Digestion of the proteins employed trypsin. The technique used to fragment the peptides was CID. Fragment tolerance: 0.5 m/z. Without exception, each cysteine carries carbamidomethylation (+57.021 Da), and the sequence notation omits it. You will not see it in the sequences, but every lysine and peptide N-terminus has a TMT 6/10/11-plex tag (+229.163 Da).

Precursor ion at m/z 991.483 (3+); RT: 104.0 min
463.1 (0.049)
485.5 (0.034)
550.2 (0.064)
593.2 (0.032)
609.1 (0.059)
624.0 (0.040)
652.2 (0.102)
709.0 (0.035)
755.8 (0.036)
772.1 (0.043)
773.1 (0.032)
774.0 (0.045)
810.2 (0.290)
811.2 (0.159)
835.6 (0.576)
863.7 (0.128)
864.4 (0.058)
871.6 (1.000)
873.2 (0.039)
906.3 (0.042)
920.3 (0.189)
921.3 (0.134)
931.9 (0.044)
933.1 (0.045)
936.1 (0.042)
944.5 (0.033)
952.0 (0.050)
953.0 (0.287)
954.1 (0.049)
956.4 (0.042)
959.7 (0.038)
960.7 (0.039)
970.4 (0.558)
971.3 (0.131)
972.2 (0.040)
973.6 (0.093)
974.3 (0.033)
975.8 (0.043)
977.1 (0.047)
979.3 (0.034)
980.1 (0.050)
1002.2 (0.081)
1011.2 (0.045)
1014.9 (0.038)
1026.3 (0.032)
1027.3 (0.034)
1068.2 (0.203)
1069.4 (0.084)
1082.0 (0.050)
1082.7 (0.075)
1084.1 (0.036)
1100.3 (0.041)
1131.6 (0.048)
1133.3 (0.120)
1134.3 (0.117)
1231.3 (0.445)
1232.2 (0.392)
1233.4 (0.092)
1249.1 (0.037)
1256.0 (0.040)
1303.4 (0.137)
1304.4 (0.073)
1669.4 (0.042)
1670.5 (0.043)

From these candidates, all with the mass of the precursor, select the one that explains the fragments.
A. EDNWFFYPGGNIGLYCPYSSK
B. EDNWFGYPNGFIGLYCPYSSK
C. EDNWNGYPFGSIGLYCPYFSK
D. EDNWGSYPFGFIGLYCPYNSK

Option A.

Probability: 99%
Assigned peaks: 871.6 [y14 2+] | 835.6 [b12 2+] | 970.4 [y6] | 1231.3 [b7] | 1232.2 [b7 13C] | 810.2 [y5] | 953.0 [y15 2+] | 1068.2 [b6] | 920.3 [b14 2+] | 811.2 [y5 13C] | 1303.4 [y9] | 971.3 [y6 13C] | 863.7 [b13 2+] | 1133.3 [y7] | 652.2 [y9 2+] | 1069.4 [b6 13C] | 1002.2 [b15 2+] | 1304.4 [y9 13C] | 550.2 [y3] | 1082.0 [b16 2+] | 463.1 [y2] | 774.0 [b4] | 1670.5 [b12 13C] | 1669.4 [b12] | 485.5 [y6 2+] | 1026.3 [y16 2+]